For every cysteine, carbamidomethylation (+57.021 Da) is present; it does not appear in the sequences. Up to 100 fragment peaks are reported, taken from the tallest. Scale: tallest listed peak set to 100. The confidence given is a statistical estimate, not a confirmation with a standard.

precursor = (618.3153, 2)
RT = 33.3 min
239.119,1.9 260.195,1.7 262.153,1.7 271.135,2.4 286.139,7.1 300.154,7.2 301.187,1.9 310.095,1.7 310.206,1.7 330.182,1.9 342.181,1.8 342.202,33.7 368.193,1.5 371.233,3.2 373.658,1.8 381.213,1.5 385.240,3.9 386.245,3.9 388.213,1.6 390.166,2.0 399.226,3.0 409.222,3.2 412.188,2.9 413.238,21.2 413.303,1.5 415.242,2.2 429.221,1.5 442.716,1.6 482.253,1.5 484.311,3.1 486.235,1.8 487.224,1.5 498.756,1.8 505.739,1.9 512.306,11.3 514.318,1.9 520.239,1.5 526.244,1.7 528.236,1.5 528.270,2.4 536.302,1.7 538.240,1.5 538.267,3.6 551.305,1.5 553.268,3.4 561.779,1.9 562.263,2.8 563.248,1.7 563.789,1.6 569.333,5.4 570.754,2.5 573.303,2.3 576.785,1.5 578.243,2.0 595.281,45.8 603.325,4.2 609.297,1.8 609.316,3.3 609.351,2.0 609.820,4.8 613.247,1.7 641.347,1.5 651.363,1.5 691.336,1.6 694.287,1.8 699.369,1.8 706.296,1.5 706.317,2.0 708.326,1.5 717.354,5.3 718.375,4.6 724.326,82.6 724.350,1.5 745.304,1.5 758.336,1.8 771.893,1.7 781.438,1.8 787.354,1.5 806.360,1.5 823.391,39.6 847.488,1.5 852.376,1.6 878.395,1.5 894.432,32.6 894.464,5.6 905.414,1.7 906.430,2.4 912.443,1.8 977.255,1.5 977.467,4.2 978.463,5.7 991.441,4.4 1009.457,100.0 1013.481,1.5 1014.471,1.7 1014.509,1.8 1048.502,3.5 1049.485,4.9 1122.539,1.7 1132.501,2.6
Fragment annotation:
262.153,y2 +SR
409.222,y3 +F
538.267,y4 +E
595.281,y5 +G
724.326,y6 +E
823.391,y7 +V
894.432,y8 +A
1009.457,y9 +D
1122.539,y10 +I
561.779,y10²⁺
342.202,b3 +LID
413.238,b4 +A
512.306,b5 +V
641.347,b6 +E
706.317,y6-H2O
806.360,y7-NH3
991.441,y9-H2O
553.268,y10-NH3²⁺
484.311,a5
609.316,p-H2O²⁺
286.139,int DAV
300.154,int IDA
399.226,int IDAV
609.820,p-H2O²⁺ iso1
Interpretation: LIDAVEGEFSR (prob. 99%)
Modified residues: none | Formula: C54H86N14O19 | Calculated mass: 1234.6194 Da | Intensity explained: 71% | Backbone bonds with an ion: 9 of 10 | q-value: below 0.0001 | Species: Caulobacter vibrioides | Precursor neutral mass: 1234.616 Da | Residues the ladder does not order: S10-R11

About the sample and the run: The sample was obtained from Caulobacter vibrioides NA1000. Sample details: strain: NA1000; medium: PYE. Enzymatic digestion was performed using trypsin. Data were collected on timsTOF Pro.